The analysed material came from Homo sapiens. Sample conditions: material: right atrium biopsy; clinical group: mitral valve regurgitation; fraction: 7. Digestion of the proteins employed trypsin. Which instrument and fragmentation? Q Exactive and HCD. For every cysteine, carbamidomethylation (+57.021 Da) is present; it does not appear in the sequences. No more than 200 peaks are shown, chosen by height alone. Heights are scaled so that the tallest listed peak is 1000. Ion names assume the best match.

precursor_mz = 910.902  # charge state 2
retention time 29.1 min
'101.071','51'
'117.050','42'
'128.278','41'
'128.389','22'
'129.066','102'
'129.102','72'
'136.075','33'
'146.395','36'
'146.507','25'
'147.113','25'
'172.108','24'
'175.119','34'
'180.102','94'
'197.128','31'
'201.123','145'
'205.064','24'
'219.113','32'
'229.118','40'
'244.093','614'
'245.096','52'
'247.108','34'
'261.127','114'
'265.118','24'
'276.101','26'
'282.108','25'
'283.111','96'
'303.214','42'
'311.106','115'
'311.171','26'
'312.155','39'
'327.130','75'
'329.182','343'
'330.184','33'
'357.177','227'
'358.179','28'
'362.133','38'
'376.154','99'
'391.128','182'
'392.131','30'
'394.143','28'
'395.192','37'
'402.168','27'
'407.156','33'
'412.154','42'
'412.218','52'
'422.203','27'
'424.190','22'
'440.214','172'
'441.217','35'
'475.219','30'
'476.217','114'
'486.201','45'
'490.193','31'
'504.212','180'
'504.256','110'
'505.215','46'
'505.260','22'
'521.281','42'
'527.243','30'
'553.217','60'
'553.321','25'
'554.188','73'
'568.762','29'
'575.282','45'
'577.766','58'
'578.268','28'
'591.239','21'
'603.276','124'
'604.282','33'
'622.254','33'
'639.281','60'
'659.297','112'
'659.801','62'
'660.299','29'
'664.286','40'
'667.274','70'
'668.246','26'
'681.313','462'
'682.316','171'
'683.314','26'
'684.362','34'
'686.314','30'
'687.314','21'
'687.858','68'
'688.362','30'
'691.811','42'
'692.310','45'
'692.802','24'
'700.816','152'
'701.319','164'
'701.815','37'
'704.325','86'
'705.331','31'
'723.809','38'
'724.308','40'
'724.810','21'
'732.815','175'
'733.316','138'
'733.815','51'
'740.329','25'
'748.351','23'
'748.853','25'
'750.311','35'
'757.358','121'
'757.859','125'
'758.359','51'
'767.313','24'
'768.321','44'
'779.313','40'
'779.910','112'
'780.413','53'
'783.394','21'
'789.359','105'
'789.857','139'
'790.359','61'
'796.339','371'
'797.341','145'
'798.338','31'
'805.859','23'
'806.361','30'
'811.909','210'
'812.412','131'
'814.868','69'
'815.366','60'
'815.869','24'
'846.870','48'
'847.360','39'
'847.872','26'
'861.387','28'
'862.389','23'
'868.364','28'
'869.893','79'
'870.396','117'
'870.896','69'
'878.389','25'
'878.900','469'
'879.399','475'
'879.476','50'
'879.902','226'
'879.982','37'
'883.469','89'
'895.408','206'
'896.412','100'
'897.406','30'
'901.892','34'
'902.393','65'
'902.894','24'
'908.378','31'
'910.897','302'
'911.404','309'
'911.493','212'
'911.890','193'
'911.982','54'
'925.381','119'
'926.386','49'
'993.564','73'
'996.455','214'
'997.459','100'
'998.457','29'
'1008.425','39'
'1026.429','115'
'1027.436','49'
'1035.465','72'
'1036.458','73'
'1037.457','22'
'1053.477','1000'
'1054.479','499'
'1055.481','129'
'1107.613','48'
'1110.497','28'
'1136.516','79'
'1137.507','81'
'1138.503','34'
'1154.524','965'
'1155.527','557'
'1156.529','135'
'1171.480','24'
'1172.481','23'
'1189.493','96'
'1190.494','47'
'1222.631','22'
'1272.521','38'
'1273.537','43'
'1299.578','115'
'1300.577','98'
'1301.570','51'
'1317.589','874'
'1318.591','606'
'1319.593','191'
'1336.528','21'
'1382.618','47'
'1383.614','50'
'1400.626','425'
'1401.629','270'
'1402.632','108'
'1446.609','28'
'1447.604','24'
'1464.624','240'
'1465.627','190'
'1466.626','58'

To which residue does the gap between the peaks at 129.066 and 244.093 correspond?
gap=115.027; residue=aspartate (D); residue mass=115.027

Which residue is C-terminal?
The residue is lysine (K).

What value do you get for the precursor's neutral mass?
1819.789 Da, calculated as (m/z − 1.00728) × 2.

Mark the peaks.
147.11: y1, 303.21: y2, 521.28: y3, 681.31: y4, 796.34: y5, 895.41: y6, 996.46: y7, 1053.48: y8, 527.24: y8++, 1154.52: y9, 577.77: y9++, 1317.59: y10, 659.30: y10++, 1464.62: y11, 732.82: y11++, 789.36: y12++, 846.87: y13++, 129.07: b2, 244.09: b3, 357.18: b4, 504.21: b5, 667.27: b6, 768.32: b7, 129.10: y1-H2O, 504.26: y3-NH3, 664.29: y4-NH3, 779.31: y5-NH3, 878.39: y6-NH3, 1035.47: y8-H2O, 1036.46: y8-NH3, 1136.52: y9-H2O, 1137.51: y9-NH3, 568.76: y9-H2O++, 1299.58: y10-H2O, 1400.63: y11-CH4SO, 1446.61: y11-H2O, 700.82: y11-CH4SO++, 723.81: y11-H2O++, 724.31: y11-NH3++, 757.36: y12-CH4SO++, 814.87: y13-CH4SO++, 440.21: b5-CH4SO, 486.20: b5-H2O, 603.28: b6-CH4SO, 704.33: b7-CH4SO, 750.31: b7-H2O, 862.39: b9-CH4SO, 908.38: b9-H2O, 101.07: a2, 329.18: a4, 476.22: a5, 639.28: a6, 740.33: a7, 878.90: p-CH4SO++, 901.89: p-H2O++, 902.39: p-NH3++, 910.90: p++, 201.12: internal-TV, 229.12: internal-DI, 247.11: internal-YT-H2O, 261.13: internal-IM[Oxidation], 265.12: internal-YT, 283.11: internal-M[Oxidation]Y-CO, 311.11: internal-M[Oxidation]Y, 376.15: internal-DIM[Oxidation], 394.14: internal-M[Oxidation]YT-H2O, 412.15: internal-M[Oxidation]YT, 424.19: internal-IM[Oxidation]Y, 136.08: Imm-Y, 245.10: b3 isotope, 330.18: a4 isotope, 358.18: b4 isotope, 441.22: b5-CH4SO isotope, 505.22: b5 isotope, 505.26: y3-NH3 isotope, 578.27: y9++ isotope, 604.28: b6-CH4SO isotope, 659.80: y10++ isotope, 660.30: y10++ 2nd isotope, 682.32: y4 isotope, 683.31: y4 2nd isotope, 701.32: y11-CH4SO++ isotope, 701.82: y11-CH4SO++ 2nd isotope, 705.33: b7-CH4SO isotope, 724.81: y11-NH3++ isotope, 733.32: y11++ isotope, 733.82: y11++ 2nd isotope, 757.86: y12-CH4SO++ isotope, 758.36: y12-CH4SO++ 2nd isotope, 789.86: y12++ isotope, 790.36: y12++ 2nd isotope, 797.34: y5 isotope, 798.34: y5 2nd isotope, 815.37: y13-CH4SO++ isotope, 815.87: y13-CH4SO++ 2nd isotope, 879.40: p-CH4SO++ isotope, 879.90: p-CH4SO++ 2nd isotope, 896.41: y6 isotope, 902.89: p-NH3++ isotope, 911.40: p++ isotope, 997.46: y7 isotope, 998.46: y7 2nd isotope, 1037.46: y8-NH3 isotope, 1054.48: y8 isotope, 1055.48: y8 2nd isotope, 1138.50: y9-NH3 isotope, 1155.53: y9 isotope, 1156.53: y9 2nd isotope, 1300.58: y10-H2O isotope, 1301.57: y10-H2O 2nd isotope, 1318.59: y10 isotope, 1319.59: y10 2nd isotope, 1401.63: y11-CH4SO isotope, 1402.63: y11-CH4SO 2nd isotope, 1447.60: y11-H2O isotope, 1465.63: y11 isotope, 1466.63: y11 2nd isotope

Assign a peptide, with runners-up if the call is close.
* GADIM[Oxidation]YTGTVDCW[Dioxidation]RK 90%

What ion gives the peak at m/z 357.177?
The peak at m/z 357.177 comes from b4, that is, the first 4 residues (GADI), charge 1+.